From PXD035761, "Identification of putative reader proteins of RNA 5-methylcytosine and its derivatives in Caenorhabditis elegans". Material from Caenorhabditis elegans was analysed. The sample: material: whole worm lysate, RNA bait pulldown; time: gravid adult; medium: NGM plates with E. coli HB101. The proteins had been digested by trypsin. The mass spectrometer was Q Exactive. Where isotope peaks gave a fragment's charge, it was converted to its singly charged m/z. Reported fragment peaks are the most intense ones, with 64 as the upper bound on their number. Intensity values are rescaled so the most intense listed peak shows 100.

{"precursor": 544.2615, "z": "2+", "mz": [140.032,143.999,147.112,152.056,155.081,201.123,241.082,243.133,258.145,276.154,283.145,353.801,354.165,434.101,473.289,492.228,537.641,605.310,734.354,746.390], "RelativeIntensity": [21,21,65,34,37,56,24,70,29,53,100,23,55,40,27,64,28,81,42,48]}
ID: [-17.0265]-QELELTDEK
Est. probability: 99%
Not ruled out: -
Formula: C46H74N10O20
Calculated mass: 1086.5081 Da
Precursor mass error: +0.3 ppm
Intensity explained: 53%
Bond coverage: 6 of 8
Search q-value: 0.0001
Protein match: Brix domain-containing protein F44G4.1 (F44G4.1, P54073)
Neutral mass: 1086.508 Da
Order not shown by the fragments: Q1-E2, T6-D7
Identified fragments:
m/z 147.112: y1
m/z 276.154: y2
m/z 492.228: y4
m/z 605.310: y5
m/z 734.354: y6
m/z 241.082: b2
m/z 354.165: b3
m/z 258.145: y2-H2O
m/z 243.133: internal EL